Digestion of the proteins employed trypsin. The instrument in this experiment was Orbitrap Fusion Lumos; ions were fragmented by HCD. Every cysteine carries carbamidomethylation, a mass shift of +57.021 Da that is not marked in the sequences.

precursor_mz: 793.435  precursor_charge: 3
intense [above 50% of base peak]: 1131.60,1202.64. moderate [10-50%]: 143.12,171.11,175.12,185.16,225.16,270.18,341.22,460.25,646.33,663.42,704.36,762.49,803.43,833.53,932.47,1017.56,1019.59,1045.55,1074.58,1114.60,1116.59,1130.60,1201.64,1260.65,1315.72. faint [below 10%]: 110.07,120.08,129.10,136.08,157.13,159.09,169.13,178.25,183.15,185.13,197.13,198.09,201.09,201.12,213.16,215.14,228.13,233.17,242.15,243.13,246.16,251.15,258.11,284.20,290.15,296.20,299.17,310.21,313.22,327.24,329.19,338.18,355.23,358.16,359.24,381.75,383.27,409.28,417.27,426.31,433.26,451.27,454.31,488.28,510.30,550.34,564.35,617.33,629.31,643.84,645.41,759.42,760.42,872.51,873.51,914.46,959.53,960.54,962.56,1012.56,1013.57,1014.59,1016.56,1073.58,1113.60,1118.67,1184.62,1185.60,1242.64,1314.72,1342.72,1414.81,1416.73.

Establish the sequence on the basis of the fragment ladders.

At charge 3+, a precursor m/z of 793.435 gives a neutral mass of 2377.283 Da.

From a start of water plus a proton (19.018), the y ions read from the C-terminal end:
y1 175.12: +156.10 = R
y2 246.16: +71.04 = A
y3 359.24: +113.08 = L/I
y4 488.28: +129.04 = E
y5 617.33: +129.05 = E
y6 704.36: +87.03 = S
y7 803.43: +99.07 = V
y8 932.47: +129.04 = E
y9 1045.55: +113.08 = L/I
y10 1116.59: +71.04 = A
y12 1260.65: +144.06 = maybe G + S; order not shown
y14 1416.73: +156.08 = maybe G + V; order not shown
Remaining mass between the last y ion and MH+: 961.56 = an unresolved gap

The b series is read from the N-terminus and starts from a proton (1.007):
b2 251.15: +250.14 = maybe H + L/I; order not shown
b3 338.18: +87.03 = S
b4 451.27: +113.09 = L/I
b5 564.35: +113.08 = L/I
b6 663.42: +99.07 = V
b7 762.49: +99.07 = V
b8 833.53: +71.04 = A
b9 962.56: +129.03 = E
b10 1019.59: +57.03 = G
b11 1118.67: +99.08 = V

Reading, N- to C-terminus: (250.14 Da)SLLVVAEGV(144.06 Da)ALEVSEELAR (unresolved stretches are given as masses). Read L as L or I.

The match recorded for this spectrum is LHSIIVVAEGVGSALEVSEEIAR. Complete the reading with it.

LH weighs 250.143, for the gap of 250.14.
GS weighs 144.053, for the gap of 144.06.
Whole peptide: calculated 2377.285 Da, measured 2377.283.

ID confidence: 0.99
Peak labels: H immonium 110.07; y1 175.12; y2 246.16; b2 251.15; internal-AEG 258.11; b3 338.18; y3 359.24; b7++ 381.75; b8++ 417.27; b4-H2O 433.26; b4 451.27; y4 488.28; b10++ 510.30; b5 564.35; y5 617.33; b6-H2O 645.41; b6 663.42; y6 704.36; b7 762.49; y7 803.43; b8 833.53; y8-H2O 914.46; y8 932.47; b9 962.56; y20-NH3++ 1012.56; b10 1019.59; y9 1045.55; y10 1116.59; b11 1118.67; y12-H2O 1242.64; y12 1260.65; y14 1416.73
Probable co-eluting peptide: GIVLAGGGSLLWGLDR (2+, m/z 792.45): b2 171.11; b3 270.18; y2 290.15; b4 383.27; y4 460.25; y5 646.33; y6 759.42; y8 959.53; y10 1073.58; y11 1130.60; y13 1314.72